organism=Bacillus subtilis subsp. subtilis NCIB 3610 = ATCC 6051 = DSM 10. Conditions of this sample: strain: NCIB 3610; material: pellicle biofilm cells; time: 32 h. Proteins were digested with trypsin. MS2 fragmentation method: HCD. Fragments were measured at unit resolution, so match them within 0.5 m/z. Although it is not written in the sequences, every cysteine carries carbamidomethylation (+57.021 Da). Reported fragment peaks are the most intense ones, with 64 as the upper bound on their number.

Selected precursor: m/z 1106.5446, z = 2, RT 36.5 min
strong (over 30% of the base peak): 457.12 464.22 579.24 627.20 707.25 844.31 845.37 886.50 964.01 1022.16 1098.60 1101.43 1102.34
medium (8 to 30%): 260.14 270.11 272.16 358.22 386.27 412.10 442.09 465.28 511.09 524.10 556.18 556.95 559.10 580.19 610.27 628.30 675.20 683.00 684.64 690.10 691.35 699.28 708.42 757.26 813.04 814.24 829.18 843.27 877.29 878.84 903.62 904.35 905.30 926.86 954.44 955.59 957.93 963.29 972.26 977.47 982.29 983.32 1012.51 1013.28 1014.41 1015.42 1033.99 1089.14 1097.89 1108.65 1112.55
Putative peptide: AVVGDNAFAHESGIHQDGFLK
Reliability: 0.99
Competing matches: none found
Modified residues: none | Mass error: +1.7 ppm | Explained intensity: 35% | Bond coverage: 11 of 20 | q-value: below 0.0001 | Precursor neutral mass: 2211.075 Da
Explained peaks: 260.14 y2, 464.22 y4, 579.24 y5, 707.25 y6, 844.31 y7, 1014.41 y9, 1101.43 y10, 270.11 b3, 442.09 b5, 556.18 b6, 627.20 b7, 610.27 b7-NH3, 757.26 b8-NH3, 954.44 a10, 465.28 y4 iso1, 580.19 y5 iso1, 628.30 b7 iso1, 708.42 y6 iso1